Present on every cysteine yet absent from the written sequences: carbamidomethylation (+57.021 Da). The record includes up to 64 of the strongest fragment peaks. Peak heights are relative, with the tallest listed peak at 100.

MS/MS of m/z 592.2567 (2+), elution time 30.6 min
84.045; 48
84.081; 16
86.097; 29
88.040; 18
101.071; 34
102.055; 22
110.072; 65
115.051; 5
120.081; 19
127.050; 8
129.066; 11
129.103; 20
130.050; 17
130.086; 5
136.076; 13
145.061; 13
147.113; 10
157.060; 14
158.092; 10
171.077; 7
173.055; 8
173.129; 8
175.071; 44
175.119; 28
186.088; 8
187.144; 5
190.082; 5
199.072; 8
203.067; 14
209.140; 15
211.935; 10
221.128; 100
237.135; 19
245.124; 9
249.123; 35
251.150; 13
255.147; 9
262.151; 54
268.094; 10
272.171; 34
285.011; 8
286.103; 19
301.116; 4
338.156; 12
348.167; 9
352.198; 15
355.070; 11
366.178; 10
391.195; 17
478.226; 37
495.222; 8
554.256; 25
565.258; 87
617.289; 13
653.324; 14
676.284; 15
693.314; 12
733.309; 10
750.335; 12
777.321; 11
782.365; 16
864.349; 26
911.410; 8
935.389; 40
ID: TFASCSEEPR - 99%
Chemical formula: C48H74N14O19S | Explained intensity: 31% | Cleavages seen: 6 of 9 | Precursor neutral mass: 1182.499 Da
Matched peaks: 175.12 y1, 272.17 y2, 617.29 y5, 777.32 y6, 864.35 y7, 935.39 y8, 249.12 b2, 158.09 y1-NH3, 255.15 y2-NH3, 221.13 a2, 84.05 E-H2O immonium, 102.06 E immonium, 120.08 F immonium

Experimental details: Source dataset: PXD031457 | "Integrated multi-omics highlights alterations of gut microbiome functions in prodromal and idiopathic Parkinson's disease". Fecal proteins reduced (DTT), alkylated (iodoacetamide), SP3 bead clean-up, trypsin digestion, two peptide elution fractions; nanoLC on Acclaim PepMap C18 coupled via TriVersa NanoMate to Q Exactive HF, full MS 350-1550 m/z at 120,000 resolution, label-free. Protein digestion was performed with trypsin. Instrument: Q Exactive HF.